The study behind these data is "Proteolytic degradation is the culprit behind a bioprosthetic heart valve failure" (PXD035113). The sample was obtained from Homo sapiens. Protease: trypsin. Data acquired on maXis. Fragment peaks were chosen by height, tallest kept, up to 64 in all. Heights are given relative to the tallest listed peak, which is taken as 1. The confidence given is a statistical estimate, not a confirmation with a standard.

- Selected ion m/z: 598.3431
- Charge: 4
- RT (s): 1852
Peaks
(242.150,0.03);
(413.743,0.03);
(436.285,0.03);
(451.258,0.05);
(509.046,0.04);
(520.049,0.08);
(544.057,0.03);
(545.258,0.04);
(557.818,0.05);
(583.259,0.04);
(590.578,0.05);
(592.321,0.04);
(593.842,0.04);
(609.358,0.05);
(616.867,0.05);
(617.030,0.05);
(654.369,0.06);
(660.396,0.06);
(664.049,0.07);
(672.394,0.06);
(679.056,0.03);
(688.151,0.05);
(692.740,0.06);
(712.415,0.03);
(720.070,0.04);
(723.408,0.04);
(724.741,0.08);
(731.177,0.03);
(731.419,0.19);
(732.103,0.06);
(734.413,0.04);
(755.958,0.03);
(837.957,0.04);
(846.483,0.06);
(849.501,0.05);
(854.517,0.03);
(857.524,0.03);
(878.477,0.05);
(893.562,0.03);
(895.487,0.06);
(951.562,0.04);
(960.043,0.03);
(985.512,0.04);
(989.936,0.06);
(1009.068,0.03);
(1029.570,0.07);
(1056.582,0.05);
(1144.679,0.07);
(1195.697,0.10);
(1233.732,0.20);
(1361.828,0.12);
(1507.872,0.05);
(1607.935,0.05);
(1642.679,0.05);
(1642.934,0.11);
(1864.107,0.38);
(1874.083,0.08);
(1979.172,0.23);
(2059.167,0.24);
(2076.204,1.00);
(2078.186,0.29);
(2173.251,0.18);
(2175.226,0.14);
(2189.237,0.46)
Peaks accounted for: none made
Match: not identified
Neutral mass: 2389.343 Da